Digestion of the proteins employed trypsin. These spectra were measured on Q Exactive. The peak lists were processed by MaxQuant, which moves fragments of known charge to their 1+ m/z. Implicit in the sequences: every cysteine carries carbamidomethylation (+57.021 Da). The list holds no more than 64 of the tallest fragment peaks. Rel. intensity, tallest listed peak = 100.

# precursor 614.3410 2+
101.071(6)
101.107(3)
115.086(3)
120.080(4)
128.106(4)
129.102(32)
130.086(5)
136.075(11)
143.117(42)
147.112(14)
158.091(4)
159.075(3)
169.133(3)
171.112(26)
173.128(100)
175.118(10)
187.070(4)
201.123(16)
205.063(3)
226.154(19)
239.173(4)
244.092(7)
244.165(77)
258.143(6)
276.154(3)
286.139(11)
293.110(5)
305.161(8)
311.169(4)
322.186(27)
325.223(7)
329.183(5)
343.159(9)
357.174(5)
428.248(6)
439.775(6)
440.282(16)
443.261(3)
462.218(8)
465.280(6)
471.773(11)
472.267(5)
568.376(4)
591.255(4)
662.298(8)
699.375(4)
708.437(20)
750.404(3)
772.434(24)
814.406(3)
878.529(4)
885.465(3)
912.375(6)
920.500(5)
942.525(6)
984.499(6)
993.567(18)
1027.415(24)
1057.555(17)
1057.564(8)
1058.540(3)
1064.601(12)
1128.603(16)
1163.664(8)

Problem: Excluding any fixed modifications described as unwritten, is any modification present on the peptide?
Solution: Yes, report oxidation on M7.

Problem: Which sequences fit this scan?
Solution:
1. VADGLGM[Oxidation]KPVPK [firm]

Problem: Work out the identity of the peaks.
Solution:
ion	m/z
y2	244.17
a2	143.12
y1-H2O	129.10
b2	171.11
y7	772.43
y7-CH4SO	708.44
y2-H2O	226.15
y10-CH4SO	993.57
y4	440.28
y11	1128.60
y1	147.11
y11-CH4SO	1064.60
b3	286.14
y9++	471.77
b4	343.16
y10	1057.56
int ADG	244.09
y3-H2O	325.22
y9-CH4SO++	439.78
a3	258.14
y1-NH3	130.09
int ADGL	357.17
y5	568.38
immonium K	101.11
y8++	443.26